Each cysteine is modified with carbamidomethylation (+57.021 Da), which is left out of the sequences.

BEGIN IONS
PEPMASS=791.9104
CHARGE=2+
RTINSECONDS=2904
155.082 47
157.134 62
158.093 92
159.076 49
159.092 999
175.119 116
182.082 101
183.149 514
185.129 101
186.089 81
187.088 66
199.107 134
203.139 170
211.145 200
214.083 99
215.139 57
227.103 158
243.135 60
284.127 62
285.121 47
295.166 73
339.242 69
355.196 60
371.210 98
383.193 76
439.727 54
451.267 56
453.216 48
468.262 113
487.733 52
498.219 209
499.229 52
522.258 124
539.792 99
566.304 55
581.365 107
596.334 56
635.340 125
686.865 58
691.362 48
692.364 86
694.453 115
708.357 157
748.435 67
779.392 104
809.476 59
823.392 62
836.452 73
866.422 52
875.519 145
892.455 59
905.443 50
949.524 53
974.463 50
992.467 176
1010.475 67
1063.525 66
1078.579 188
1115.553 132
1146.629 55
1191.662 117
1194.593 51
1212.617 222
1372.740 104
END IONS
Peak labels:
m/z 203.139: y2
m/z 691.362: y8
m/z 1115.553: y12
m/z 1212.617: y13
m/z 185.129: b2
m/z 371.210: b3
m/z 468.262: b4
m/z 892.455: b8
m/z 1194.593: y13-H2O
m/z 157.134: a2
m/z 522.258: int PPPTE
m/z 635.340: int PPPTEL
m/z 159.092: W immonium
Top candidate: IAWPPPTELGSSGSAL
Match probability: 70%
Alternatives: none close

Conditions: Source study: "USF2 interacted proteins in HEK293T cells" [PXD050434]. Origin (species): Homo sapiens. Experimental condition: strain: HEK293T; material: cells; genotype: overexpression of GFP-USF2; treatment: GFP-Trap pull-down (bait GFP-USF2); extract: GFP-Trap eluate. Digestion: trypsin. Peptides were fragmented with HCD and the spectra were recorded on Orbitrap Exploris 240.